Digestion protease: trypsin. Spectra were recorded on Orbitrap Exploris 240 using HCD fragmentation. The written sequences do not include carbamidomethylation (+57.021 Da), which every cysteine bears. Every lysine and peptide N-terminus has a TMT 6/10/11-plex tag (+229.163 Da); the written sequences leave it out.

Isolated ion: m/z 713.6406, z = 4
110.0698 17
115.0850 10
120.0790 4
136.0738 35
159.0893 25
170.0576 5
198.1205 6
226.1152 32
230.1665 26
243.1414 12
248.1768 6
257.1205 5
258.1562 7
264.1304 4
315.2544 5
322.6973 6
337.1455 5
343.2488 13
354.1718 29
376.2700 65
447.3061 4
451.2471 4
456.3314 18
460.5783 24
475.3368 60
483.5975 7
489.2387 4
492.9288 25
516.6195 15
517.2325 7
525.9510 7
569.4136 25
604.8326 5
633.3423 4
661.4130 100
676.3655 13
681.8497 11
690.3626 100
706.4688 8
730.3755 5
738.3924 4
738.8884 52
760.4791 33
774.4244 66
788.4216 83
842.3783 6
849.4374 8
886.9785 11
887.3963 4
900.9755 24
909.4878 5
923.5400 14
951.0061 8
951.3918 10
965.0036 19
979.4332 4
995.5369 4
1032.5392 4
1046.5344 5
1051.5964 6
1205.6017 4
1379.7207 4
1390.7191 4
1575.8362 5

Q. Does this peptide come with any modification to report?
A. No, there is none to report.

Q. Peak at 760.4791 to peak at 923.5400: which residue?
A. A difference of 163.0609 is observed; it matches tyrosine (Y), residue mass 163.0633.

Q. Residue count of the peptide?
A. It contains 20 residues.

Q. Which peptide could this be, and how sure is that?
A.
#1 LLLHCEGRGNPVPQQYVWVK (99%)

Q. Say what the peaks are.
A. b10^2+ 690.3626; y3 661.4130; b12^2+ 788.4216; y1 376.2700; y2 475.3368; b11^2+ 738.8884; Y immonium 136.0738; y4 760.4791; int(PQ) 226.1152; int(PQQ) 354.1718; tag ion 230.1665; b3 569.4136; W immonium 159.0893; b11^3+ 492.9288; b14^2+ 900.9755; b10^3+ 460.5783; b15^2+ 965.0036; b2 456.3314; H immonium 110.0698; y5 923.5400; b1 343.2488; b10-17^2+ 681.8497; b4 706.4688; int(PQQY) 517.2325; b12^3+ 525.9510; y6 1051.5964; y3-17^2+ 322.6973; int(PQ-28) 198.1205; b16^2+ 1046.5344; a1 315.2544; b8^2+ 604.8326; b11-17^2+ 730.3755; b12 1575.8362; int(QQ) 257.1205; b6 995.5369; b10 1379.7207; b9^2+ 633.3423

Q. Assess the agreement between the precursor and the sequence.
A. The calculated value is m/z 713.6506, and the resulting error is -14.0 ppm.

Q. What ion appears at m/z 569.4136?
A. That's b3 at m/z 569.4136, in other words the first 3 residues (LLL), charge 1+.

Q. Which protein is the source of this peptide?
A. Cell adhesion molecule 3 (Cadm3, Q99N28), residues 248 to 267.

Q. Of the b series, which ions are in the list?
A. b1, b2, b3, b4, b6, b8, b9, b10, b11, b12, b14, b15 and b16.